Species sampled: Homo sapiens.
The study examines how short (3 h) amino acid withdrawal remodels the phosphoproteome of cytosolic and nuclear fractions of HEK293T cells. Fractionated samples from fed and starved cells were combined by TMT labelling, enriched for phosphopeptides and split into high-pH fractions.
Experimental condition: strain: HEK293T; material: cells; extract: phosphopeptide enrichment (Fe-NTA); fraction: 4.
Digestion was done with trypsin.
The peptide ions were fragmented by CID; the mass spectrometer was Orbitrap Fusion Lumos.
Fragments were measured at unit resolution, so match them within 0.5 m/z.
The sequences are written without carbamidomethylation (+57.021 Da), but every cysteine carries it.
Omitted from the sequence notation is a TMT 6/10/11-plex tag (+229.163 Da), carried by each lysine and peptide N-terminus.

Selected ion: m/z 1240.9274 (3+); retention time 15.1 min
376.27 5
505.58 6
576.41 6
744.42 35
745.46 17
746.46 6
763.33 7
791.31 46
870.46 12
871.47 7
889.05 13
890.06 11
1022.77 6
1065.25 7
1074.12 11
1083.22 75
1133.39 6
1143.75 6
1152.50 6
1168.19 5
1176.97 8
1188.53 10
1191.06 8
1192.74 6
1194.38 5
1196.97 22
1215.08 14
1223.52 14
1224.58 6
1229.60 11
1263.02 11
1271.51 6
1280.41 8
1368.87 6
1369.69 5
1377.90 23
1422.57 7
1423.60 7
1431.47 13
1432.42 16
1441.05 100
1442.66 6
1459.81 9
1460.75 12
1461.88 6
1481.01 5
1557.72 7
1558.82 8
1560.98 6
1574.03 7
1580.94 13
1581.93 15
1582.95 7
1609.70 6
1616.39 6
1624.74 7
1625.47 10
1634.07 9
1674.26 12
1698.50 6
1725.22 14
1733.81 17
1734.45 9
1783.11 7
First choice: ESSTESSQSAKPVSGQDTSGNTEGS[+79.9663]PAAEK
Assignment confidence: 0.90
Modified residues: phosphorylation on S25
Precursor error: -0.4 ppm
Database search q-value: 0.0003
Residues whose order the peaks leave open: E1-E5, S6-S9, P12-V13, S14-D17, S19-S25, P26-A27, A28-E29
Fragment assignments:
ion	m/z
y1	376.27
y3	576.41
y5	744.42
y5 iso1	745.46
b5	763.33
b11^2	791.31
y7-98	870.46
y7-98 iso1	871.47
b13^2	889.05
b18^2	1133.39
b9	1152.50
b10	1223.52
b10 iso1	1224.58
y11-98	1271.51
y13-98	1459.81
y13	1557.72
y13 iso1	1558.82
b11	1580.94
b11 iso1	1581.93
b29-98^2	1624.74